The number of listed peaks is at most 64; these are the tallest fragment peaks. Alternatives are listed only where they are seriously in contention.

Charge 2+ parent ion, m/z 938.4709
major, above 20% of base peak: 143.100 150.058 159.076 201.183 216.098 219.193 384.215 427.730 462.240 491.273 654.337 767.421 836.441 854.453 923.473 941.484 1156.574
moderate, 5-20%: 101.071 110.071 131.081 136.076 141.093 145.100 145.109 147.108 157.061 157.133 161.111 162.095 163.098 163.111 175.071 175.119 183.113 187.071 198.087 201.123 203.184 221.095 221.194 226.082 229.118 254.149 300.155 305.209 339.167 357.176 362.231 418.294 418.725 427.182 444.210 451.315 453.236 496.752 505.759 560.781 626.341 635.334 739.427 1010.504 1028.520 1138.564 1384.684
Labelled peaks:
| m/z | ion |
|---|---|
| 150.058 | y1 +M |
| 221.095 | y2 +A |
| 362.231 | b1 +(+304.21)-G |
| 491.273 | b2 +E |
| 654.337 | b3 +Y |
| 767.421 | b4 +L |
| 854.453 | b5 +S |
| 941.484 | b6 +S |
| 1028.520 | b7 +S |
| 1156.574 | b8 +Q |
| 1384.684 | b10 +LD |
| 836.441 | b5-H2O |
| 923.473 | b6-H2O |
| 1010.504 | b7-H2O |
| 1138.564 | b8-H2O |
| 626.341 | a3 |
| 739.427 | a4 |
| 131.081 | SA-CO internal |
| 157.061 | SS-H2O internal |
| 159.076 | SA internal |
| 175.071 | SS internal |
| 183.113 | LS-H2O internal |
| 187.071 | DA internal |
| 198.087 | SQ-H2O internal |
| 201.123 | LS internal |
| 216.098 | SQ internal |
| 229.118 | LD internal |
| 300.155 | LDA internal |
| 357.176 | QLD internal |
| 444.210 | SQLD internal |
| 101.071 | Q immonium |
| 136.076 | Y immonium |
Best match: (+304.21)-GEYLSSSQLDALSAM - 0.99
Mods: an iTRAQ 8-plex tag on the N-terminus
Chemical formula: C73[13C]7H130N19[15N]O29S
Theoretical neutral mass: 1874.9238 Da
Mass error: +1.8 ppm
Species: Microcystis aeruginosa
Neutral mass: 1874.927 Da
Order taken from the database: L9-D10, A11-S13

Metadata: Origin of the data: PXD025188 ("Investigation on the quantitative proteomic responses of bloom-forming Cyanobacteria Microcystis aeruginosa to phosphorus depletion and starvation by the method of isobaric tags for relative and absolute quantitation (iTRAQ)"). Sample species: Microcystis aeruginosa. Proteins were subjected to digestion with trypsin. Note that the data were acquired on Q Exactive HF with HCD fragmentation.